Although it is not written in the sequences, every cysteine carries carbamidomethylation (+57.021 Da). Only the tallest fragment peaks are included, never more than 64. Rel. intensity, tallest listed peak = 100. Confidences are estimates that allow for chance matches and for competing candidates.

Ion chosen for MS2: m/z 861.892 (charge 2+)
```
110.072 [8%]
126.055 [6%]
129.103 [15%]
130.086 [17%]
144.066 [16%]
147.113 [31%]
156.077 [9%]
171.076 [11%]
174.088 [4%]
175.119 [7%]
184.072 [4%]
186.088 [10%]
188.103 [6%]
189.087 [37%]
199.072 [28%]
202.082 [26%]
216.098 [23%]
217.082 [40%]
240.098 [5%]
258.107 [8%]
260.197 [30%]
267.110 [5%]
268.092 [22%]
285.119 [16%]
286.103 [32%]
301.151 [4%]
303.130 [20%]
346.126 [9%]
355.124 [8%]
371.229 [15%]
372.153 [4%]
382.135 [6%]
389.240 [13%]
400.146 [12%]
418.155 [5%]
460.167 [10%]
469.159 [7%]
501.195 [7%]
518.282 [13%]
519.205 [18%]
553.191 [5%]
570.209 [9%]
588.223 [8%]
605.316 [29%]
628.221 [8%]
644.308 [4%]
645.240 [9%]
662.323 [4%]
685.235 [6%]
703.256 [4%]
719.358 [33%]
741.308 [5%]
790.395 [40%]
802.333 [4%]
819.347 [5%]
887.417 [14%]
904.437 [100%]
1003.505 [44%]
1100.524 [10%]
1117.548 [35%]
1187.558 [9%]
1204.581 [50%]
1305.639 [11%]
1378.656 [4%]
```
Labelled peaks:
mz,ion
129.103,y1-H2O
130.086,y1-NH3
147.113,y1
174.088,int SN-CO
184.072,int SN-H2O
186.088,int NA
188.103,int NT-CO
189.087,a2
199.072,b2-H2O
202.082,int SN
216.098,int NT
217.082,b2
260.197,y2
285.119,int TSN-H2O
286.103,b3-H2O
301.151,int SNV
303.130,int TSN
346.126,int SEE
371.229,y3-H2O
389.240,y3
400.146,b4-H2O
418.155,b4
460.167,int NSEE
501.195,b5-H2O
518.282,y4
519.205,b5
588.223,b6-H2O
605.316,y5
644.308,y12-H2O^2+
703.256,b7-NH3
719.358,y6
790.395,y7
819.347,b8
887.417,y8-NH3
904.437,y8
1003.505,y9
1100.524,y10-NH3
1117.548,y10
1187.558,y11-NH3
1204.581,y11
1305.639,y12
Assignment: DTSNTSNVNANSEEIK (99%)
Elemental formula: C67H111N21O32; Bonds covered: 13 of 15; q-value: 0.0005; Measured neutral mass: 1721.769 Da

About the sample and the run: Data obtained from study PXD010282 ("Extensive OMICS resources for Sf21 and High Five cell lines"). The study covers Spodoptera frugiperda and Trichoplusia ni. Recorded for this sample: strain: Sf21; material: cells; extract: tryptic peptides, high pH reversed-phase prefractionated; method: MaxQuant Andromeda peak list, HCD FTMS. Proteolytic enzyme: trypsin. The peak lists were processed by MaxQuant, which moves fragments of known charge to their 1+ m/z.